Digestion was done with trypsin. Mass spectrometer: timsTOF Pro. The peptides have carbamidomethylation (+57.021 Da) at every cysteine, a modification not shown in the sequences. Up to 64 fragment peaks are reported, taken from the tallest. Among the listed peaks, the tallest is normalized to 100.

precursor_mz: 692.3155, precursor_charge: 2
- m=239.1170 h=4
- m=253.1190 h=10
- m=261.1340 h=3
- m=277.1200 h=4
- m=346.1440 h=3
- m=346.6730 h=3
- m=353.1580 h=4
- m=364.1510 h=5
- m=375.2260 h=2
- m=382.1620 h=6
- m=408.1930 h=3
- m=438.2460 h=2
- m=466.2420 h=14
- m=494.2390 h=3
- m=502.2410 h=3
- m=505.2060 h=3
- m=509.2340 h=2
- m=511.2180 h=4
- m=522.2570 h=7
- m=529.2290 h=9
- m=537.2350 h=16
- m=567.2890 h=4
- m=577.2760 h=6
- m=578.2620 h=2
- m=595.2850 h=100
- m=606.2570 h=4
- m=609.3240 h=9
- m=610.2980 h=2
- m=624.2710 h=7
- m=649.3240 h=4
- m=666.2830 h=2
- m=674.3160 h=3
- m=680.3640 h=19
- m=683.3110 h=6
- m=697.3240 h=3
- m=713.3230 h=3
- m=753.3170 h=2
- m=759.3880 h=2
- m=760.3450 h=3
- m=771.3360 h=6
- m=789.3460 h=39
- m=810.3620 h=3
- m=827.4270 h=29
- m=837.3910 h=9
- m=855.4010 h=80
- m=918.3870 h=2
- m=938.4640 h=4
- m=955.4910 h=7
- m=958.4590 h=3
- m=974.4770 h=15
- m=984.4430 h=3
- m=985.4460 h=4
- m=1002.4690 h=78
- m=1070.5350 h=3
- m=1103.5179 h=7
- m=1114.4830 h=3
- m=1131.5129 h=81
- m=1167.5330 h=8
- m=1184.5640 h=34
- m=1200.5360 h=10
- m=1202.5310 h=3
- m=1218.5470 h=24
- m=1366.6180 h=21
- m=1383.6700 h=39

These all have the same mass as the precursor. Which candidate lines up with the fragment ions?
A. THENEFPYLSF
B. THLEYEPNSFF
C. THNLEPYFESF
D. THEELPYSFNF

C, that is, THNLEPYFESF. Series b and y, matched ions: 4 for A, 3 for B, 14 for C and 2 for D.

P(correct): 0.99
Labelled peaks: y2 (253.12); y3 (382.16); y4 (529.23); y6 (789.35); y7 (918.39); b2 (239.12); b3 (353.16); b4 (466.24); b5 (595.29); b6²⁺ (346.67); b7 (855.40); b8 (1002.47); b9 (1131.51); b10 (1218.55); y3-H2O (364.15); y4-H2O (511.22); y6-H2O (771.34); b5-H2O (577.28); b5-NH3 (578.26); b7-H2O (837.39); b8-NH3 (985.45); b9-NH3 (1114.48); b10-H2O (1200.54); a4 (438.25); a5 (567.29); a8 (974.48); a9 (1103.52); parent-H2O²⁺ (683.31); int. FE (277.12); int. PYF (408.19); int. HNLE (494.24); int. EPYF (537.24); int. PYFES (624.27)